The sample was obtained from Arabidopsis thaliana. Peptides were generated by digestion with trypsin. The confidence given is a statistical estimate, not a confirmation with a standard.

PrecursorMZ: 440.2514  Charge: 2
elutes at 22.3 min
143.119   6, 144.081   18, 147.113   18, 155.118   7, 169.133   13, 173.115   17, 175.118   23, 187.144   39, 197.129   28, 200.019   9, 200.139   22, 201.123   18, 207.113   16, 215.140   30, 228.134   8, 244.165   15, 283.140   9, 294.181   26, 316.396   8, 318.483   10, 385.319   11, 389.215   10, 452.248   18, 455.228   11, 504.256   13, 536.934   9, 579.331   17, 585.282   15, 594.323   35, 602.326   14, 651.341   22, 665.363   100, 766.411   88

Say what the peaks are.
147.11 y1 +K; 294.18 y2 +F; 452.25 y4 +SA; 594.32 y6 +AA; 665.36 y7 +A; 766.41 y8 +T; 215.14 b2 +IT; 197.13 b2-18; 187.14 a2

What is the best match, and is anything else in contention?
ITAAASAFK
Posterior probability: 0.99
Lower-ranked matches: none in contention